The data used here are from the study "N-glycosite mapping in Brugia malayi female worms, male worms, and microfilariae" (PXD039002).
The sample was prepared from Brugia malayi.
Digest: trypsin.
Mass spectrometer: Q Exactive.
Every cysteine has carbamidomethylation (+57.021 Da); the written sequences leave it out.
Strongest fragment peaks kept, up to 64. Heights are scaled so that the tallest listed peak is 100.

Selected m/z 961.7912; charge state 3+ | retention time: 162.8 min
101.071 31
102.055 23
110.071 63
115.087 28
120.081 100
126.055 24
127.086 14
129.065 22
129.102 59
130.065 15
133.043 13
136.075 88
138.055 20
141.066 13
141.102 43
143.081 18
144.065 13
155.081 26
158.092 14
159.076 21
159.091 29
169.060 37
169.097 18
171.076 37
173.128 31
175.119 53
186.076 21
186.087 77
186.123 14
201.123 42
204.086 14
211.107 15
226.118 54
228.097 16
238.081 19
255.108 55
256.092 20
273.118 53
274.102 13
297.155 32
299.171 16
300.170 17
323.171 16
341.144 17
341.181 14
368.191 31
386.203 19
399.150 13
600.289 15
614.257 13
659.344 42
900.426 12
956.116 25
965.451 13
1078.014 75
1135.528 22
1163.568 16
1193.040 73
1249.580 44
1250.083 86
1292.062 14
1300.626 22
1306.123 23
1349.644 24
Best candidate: GQSLIDDPQAMADLQHEFLDNLQER, 0.90
Mods: none
Chemical formula: C122H191N35O44S
Precursor mass error: +0.4 ppm
Cleavages seen: 11 of 24
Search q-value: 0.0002
Species: Brugia malayi
Peak labels: 101.071 is immonium Q, 102.055 is immonium E, 110.071 is immonium H, 120.081 is immonium F, 158.092 is a2, 169.060 is b2-NH3, 173.128 is int. SL-CO, 175.119 is y1, 186.087 is b2, 201.123 is int. SL, 226.118 is int. PQ, 255.108 is b3-H2O, 256.092 is b3-NH3, 273.118 is b3, 297.155 is int. PQA, 341.144 is int. DPQ, 368.191 is b4-H2O, 386.203 is b4, 614.257 is int. PQAMAD, 659.344 is y5, 956.116 is precursor-NH3+++, 965.451 is y16++, 1078.014 is y18++, 1135.528 is y19++, 1163.568 is y9, 1193.040 is y20++, 1249.580 is y21++, 1250.083 is y21++ 13C, 1300.626 is y10, 1306.123 is y22++, 1349.644 is y23++